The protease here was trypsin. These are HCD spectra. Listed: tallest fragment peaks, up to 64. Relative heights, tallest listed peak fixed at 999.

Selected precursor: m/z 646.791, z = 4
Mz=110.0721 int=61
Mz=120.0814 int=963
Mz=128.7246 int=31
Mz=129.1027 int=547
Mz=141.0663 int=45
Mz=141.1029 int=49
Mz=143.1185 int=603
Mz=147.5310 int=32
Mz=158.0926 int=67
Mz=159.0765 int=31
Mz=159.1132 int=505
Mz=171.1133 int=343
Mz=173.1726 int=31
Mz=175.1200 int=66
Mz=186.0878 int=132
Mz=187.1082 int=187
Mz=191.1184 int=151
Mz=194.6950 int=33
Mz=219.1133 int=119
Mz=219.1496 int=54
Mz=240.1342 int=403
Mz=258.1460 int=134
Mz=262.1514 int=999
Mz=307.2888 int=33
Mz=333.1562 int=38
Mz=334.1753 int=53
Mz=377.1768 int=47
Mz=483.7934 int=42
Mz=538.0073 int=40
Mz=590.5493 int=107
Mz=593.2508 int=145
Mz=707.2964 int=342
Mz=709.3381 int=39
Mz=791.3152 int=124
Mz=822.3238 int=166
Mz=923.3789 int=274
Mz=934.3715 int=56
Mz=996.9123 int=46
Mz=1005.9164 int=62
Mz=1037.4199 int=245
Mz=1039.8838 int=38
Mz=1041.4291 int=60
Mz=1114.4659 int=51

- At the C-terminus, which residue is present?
  R, arginine.

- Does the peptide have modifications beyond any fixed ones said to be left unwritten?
  No.

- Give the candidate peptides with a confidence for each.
  VASVFANADKGDDEKNTDNSEDSR, probability 0.99

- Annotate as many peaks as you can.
  y1: 175.1200
y2: 262.1514
y3: 377.1768
y5: 593.2508
y6: 707.2964
y7: 822.3238
y8: 923.3789
y9: 1037.4199
y14^2: 791.3152
y20^2: 1114.4659
b2: 171.1133
b3: 258.1460
y1-17: 158.0926
y18-17^2: 996.9123
b3-18: 240.1342
a2: 143.1185
AS-18 internal: 141.0663
AS internal: 159.0765
SV-28 internal: 159.1132
AN internal: 186.0878
SV internal: 187.1082
FA-28 internal: 191.1184
FA internal: 219.1133
FAN internal: 333.1562
SVF internal: 334.1753
immonium F: 120.0814

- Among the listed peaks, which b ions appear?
  b2 and b3.

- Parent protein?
  Protein polybromo-1 (PBRM1, Q86U86), residues 1097 to 1120.

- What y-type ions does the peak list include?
  y1, y2, y3, y5, y6, y7, y8, y9, y14 and y20.